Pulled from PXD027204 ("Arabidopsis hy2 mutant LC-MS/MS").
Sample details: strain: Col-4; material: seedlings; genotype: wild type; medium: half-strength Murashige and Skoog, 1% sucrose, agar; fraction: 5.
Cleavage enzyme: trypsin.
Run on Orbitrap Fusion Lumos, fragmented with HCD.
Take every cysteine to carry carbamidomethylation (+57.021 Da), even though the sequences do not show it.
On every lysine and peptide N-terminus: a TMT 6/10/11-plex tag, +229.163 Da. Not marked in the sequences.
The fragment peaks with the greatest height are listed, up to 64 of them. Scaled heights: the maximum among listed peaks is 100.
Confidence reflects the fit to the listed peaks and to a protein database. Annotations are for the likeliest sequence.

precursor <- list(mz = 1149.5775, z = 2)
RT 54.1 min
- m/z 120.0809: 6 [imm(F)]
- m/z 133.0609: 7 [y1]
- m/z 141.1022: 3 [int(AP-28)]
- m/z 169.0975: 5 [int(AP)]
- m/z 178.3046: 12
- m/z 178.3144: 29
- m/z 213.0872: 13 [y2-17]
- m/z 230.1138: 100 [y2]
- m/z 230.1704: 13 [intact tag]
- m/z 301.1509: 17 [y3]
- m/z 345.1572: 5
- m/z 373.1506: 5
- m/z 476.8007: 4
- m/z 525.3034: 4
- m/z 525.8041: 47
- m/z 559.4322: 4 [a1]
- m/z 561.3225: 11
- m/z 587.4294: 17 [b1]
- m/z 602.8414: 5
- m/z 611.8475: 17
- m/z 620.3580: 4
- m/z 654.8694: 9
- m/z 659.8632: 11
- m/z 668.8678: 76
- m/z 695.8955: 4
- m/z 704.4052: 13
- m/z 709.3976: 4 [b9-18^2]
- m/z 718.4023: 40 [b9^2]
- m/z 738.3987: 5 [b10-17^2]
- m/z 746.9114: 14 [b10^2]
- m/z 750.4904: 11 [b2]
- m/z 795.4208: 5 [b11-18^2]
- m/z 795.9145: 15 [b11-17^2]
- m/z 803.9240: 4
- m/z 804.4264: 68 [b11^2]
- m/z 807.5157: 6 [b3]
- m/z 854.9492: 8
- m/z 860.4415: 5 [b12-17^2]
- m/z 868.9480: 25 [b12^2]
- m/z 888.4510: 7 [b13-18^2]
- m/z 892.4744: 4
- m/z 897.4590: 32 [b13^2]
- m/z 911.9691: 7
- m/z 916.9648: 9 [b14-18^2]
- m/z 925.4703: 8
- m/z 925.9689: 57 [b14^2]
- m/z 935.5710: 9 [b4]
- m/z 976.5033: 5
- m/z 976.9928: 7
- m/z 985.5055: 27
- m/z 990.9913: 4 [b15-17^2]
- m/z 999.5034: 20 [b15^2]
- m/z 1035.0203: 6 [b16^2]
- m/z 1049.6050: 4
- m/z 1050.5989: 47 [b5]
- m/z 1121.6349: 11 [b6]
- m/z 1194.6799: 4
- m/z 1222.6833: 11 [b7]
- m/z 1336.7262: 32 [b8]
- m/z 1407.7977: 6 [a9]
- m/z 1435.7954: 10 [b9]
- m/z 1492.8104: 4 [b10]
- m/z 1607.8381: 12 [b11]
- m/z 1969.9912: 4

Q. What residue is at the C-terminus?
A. It is asparagine (N).

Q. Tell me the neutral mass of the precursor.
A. With 1.00728 as the proton mass, (m/z − 1.00728) × 2 = 2297.140 Da.

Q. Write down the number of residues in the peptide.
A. A total of 18 residues.

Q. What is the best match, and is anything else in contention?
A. KYGQDATNVGDEGGFAPN (very strong, 99%)